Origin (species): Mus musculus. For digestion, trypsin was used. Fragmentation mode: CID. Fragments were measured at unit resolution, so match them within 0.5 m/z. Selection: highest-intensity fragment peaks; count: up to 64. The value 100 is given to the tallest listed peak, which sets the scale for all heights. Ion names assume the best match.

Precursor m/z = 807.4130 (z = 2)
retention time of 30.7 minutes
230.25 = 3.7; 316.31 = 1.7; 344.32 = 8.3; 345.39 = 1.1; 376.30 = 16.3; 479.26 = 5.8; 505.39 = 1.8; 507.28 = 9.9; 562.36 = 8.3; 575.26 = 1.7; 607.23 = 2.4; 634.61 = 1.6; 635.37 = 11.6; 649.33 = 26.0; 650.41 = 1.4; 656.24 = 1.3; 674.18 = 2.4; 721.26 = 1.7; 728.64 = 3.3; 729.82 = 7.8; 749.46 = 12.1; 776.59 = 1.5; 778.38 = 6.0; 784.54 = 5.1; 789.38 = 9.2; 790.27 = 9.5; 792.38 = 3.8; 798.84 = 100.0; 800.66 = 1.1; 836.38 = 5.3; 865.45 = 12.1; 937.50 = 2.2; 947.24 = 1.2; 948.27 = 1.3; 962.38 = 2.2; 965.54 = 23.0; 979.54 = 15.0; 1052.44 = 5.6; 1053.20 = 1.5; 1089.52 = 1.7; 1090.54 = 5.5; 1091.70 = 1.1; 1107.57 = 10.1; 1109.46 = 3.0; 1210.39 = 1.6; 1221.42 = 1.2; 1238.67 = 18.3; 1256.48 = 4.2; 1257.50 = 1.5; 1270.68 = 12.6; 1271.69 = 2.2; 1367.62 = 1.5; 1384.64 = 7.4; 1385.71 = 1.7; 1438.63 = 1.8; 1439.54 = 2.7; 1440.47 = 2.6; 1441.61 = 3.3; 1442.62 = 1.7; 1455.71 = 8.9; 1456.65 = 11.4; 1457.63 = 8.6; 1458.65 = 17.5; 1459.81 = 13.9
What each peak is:
  376.30 y1
  505.39 y2
  562.36 y3
  649.33 y4
  778.38 y5
  865.45 y6
  979.54 y7
  1107.57 y8
  1270.68 y9
  344.32 b1
  507.28 b2
  635.37 b3
  749.46 b4
  836.38 b5
  965.54 b6
  1052.44 b7
  1109.46 b8
  1238.67 b9
  1089.52 y8-H2O
  1090.54 y8-NH3
  479.26 a2
  607.23 a3
  937.50 a6
  798.84 p-H2O^2
  650.41 y4 13C
  1091.70 y8-NH3 13C
  1271.69 y9 13C
Best hit: (+229.16)-NYQNSESGEK(+229.16), very high, 99%
Molecular formula: C62[13C]8H110N16[15N]2O25 | Monoisotopic mass: 1612.8099 Da | Precursor error: +1.0 ppm | Matched intensity: 68% | Bonds covered: 9 of 9 | Protein: Y-box-binding protein 1 (Ybx1, P62960) | Order taken from the database: none